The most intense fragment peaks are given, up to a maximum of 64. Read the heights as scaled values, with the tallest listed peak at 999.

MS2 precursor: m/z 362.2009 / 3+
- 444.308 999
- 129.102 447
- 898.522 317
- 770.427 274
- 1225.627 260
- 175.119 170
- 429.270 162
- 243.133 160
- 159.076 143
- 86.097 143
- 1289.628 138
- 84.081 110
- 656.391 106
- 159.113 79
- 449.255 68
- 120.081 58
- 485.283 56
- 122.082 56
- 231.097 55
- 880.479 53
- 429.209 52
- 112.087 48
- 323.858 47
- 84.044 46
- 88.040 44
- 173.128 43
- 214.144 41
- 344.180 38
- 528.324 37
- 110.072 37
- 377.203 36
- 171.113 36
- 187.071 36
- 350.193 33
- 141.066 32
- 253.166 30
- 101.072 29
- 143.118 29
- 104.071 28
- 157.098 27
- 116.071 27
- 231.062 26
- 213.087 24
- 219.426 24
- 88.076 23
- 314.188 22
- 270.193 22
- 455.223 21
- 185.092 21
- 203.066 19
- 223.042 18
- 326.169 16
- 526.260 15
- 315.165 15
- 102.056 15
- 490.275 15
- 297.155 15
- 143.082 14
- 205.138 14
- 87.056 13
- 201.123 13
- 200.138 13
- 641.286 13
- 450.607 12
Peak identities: 84.081 -> imm K-NH3, 86.097 -> imm L/I, 87.056 -> imm N, 88.040 -> a_1, 112.087 -> imm R-NH3, 159.076 -> a_2, 175.119 -> y_1, 185.092 -> int. PD-CO, 187.071 -> b_2, 200.138 -> int. AK, 213.087 -> int. PD, 214.144 -> y_3-NH3++, 270.193 -> int. LR, 297.155 -> b_3-H2O, 314.188 -> y_2-NH3, 315.165 -> b_3, 323.858 -> y_8+++, 326.169 -> int. PDL, 377.203 -> y_6-NH3++, 429.209 -> b_4, 444.308 -> y_3, 455.223 -> int. KNPD, 485.283 -> y_8++, 526.260 -> b_5, 641.286 -> b_6, 656.391 -> y_5, 770.427 -> y_6, 898.522 -> y_7
Best match: DAKNPDLRR [confident, 99%]
Mods: none; Chemical formula: C44H77N17O15; Calculated monoisotopic mass: 1083.5785 Da; Mass error: +2.2 ppm; Share of listed intensity explained: 56%; Backbone bonds with an ion: 7 of 8; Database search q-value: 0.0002; From protein: Transcription elongation factor A protein 2 (TCEA2, Q15560); Protein positions: 198-206; Observed mass: 1083.581 Da

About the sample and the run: The sample material stems from Homo sapiens. Recorded for this sample: extract: MHC class I immunoprecipitated peptides. Which protease was used? None; the peptides were measured undigested. These spectra were measured on orbitrap.